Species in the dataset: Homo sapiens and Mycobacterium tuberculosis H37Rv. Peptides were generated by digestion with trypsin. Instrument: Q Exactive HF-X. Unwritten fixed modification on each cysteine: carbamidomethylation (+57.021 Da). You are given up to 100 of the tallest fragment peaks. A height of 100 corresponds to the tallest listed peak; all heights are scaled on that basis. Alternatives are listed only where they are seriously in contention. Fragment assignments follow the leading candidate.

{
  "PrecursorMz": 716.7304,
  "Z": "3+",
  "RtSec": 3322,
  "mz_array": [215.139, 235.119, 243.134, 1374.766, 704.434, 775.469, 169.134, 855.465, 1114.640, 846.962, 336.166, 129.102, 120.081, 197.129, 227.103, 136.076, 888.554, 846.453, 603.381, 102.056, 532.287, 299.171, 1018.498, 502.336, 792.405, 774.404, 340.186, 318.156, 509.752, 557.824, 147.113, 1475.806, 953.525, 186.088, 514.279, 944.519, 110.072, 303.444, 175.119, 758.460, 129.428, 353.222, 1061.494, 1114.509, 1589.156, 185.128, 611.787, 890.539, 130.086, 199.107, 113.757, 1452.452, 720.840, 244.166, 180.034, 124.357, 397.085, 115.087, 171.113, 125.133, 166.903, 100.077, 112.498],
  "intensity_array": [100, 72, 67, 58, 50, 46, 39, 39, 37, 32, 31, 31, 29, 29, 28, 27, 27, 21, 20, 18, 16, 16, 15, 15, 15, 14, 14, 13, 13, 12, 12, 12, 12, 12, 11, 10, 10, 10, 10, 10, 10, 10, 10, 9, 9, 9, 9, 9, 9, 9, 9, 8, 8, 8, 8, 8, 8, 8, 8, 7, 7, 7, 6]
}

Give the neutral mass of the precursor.
The m/z less the proton mass (1.00728), all multiplied by 3, is 2147.169 Da.

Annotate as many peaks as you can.
| m/z | ion |
|---|---|
| 175.119 | y1 +R |
| 502.336 | y4 +TLL |
| 603.381 | y5 +T |
| 704.434 | y6 +T |
| 775.469 | y7 +A |
| 888.554 | y8 +L |
| 1114.640 | y10 +PE |
| 557.824 | y10(2+) |
| 1374.766 | y12 +PY |
| 1475.806 | y13 +T |
| 855.465 | y15(2+) +PH |
| 953.525 | y17(2+) +PV |
| 243.134 | b2 +LE |
| 340.186 | b3 +P |
| 774.404 | b7 |
| 846.453 | y15-H2O(2+) |
| 846.962 | y15-NH3(2+) |
| 944.519 | y17-H2O(2+) |
| 215.139 | a2 |
| 169.134 | PV-CO internal |
| 171.113 | TP-CO internal |
| 185.128 | LA internal |
| 197.129 | PV internal |
| 199.107 | TP internal |
| 227.103 | EP internal |
| 235.119 | PH internal |
| 318.156 | PHT-H2O internal |
| 336.166 | PHT internal |
| 532.287 | PVPHT internal |
| 102.056 | imm E |
| 110.072 | imm H |
| 136.076 | imm Y |

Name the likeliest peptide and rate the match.
- LEPVPHTPYPELATTTLLR	very strong, 99%

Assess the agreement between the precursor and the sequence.
We calculate m/z 716.7282, so the error is +3.1 ppm.

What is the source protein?
Conserved protein (Rv0530, O06396, Mycobacterium tuberculosis), residues 85 to 103.

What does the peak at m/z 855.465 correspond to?
m/z 855.465 corresponds to y15(2+), i.e. the last 15 residues (PHTPYPELATTTLLR), charge 2+.